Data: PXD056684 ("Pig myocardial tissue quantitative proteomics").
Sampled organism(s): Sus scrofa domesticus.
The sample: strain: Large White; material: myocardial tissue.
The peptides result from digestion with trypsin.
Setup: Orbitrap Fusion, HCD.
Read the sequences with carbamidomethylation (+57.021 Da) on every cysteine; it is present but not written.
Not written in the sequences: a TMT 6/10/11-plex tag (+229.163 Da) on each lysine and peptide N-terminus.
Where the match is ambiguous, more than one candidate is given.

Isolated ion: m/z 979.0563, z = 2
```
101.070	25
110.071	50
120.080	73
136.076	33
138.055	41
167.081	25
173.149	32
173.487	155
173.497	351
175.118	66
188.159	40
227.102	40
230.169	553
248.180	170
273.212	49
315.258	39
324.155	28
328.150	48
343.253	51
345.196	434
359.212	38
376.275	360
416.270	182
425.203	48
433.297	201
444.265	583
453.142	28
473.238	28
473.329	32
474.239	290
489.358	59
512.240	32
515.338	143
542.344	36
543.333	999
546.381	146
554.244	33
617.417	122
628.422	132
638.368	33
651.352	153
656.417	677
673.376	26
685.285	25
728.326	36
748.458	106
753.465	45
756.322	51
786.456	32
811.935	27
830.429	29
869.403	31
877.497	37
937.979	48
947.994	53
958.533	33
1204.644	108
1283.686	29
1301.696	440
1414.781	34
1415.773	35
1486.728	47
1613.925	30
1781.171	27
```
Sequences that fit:
1. DVVLPPETEMALGK: high, 99%
Mods: only the fixed ones
Elemental formula: C82[13C]8H151N17[15N]2O26S
Error: -1.4 ppm
Matched intensity: 72%
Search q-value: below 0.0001
Residues the ladder does not order: P6-T8
Matched peaks: 376.275 -> y1; 433.297 -> y2; 546.381 -> y3; 617.417 -> y4; 748.458 -> y5; 877.497 -> y6; 1204.644 -> y9; 1301.696 -> y10; 651.352 -> y10^2+; 1414.781 -> y11; 345.196 -> b1; 444.265 -> b2; 543.333 -> b3; 656.417 -> b4; 753.465 -> b5; 1283.686 -> y10-H2O; 416.270 -> a2; 515.338 -> a3; 628.422 -> a4; 227.102 -> int(PE); 324.155 -> int(PPE); 328.150 -> int(PET); 425.203 -> int(PPET); 554.244 -> int(PPETE); 685.285 -> int(PPETEM); 230.169 -> intact tag; 1415.773 -> y11 13C